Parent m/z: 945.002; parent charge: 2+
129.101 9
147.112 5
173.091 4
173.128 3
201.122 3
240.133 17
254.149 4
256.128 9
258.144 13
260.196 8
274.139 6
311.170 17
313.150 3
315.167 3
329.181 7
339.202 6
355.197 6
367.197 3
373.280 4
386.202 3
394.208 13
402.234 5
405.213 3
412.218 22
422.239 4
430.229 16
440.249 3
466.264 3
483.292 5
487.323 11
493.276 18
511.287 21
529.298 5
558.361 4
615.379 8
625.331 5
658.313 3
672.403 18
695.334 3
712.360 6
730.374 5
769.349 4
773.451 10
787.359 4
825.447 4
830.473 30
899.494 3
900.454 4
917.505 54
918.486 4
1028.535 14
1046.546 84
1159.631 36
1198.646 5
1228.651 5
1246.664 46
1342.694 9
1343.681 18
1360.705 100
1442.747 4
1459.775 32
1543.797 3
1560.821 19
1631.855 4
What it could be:
#1 GVTATVNSIESGTGGANLLK: 0.99
Modifications: none | Formula: C79H137N23O30 | Bonds covered: 17 of 19 | Protein match: Cadmium/zinc-transporting ATPase hma1 (KIW84_042571, A0A9D4XBI5) | Residues: 539-558 | Protein's organism: Pisum sativum | Measured neutral mass: 1887.989 Da
Labelled peaks:
1360.705 → y14
1046.546 → y11
917.505 → y10
1246.664 → y13
1159.631 → y12
1459.775 → y15
830.473 → y9
412.218 → b5-H2O
511.287 → b6-H2O
1560.821 → y16
672.403 → y7
1343.681 → y14-NH3
240.133 → b3-H2O
311.170 → b4-H2O
430.229 → b5
1028.535 → y11-H2O
258.144 → b3
487.323 → y4
773.451 → y8
256.128 → internal TAT-H2O
129.101 → a2
1342.694 → y14-H2O
615.379 → y6
260.196 → y2
329.181 → b4
274.139 → internal TAT
712.360 → b8-H2O
402.234 → a5
529.298 → b6
1228.651 → y13-H2O
625.331 → b7-H2O
147.112 → y1
730.374 → b8
1442.747 → y15-NH3
173.091 → internal TA
558.361 → y5
825.447 → b9-H2O
373.280 → y3
1631.855 → y17
1543.797 → y16-NH3
173.128 → internal VT-CO
386.202 → internal ATVN
201.122 → internal VT
315.167 → internal TVN
899.494 → y10-H2O

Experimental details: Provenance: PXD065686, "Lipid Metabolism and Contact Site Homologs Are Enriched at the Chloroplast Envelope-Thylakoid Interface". In terms of species, the sample is from Lathyrus oleraceus. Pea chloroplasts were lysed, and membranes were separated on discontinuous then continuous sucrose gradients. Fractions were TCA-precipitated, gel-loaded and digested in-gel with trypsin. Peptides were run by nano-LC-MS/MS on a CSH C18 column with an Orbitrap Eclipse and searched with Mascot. Recorded for this sample: material: chloroplast membrane fraction; extract: sucrose gradient membrane fraction, in-gel tryptic digest. Proteolysis: trypsin. Measured on Orbitrap Eclipse.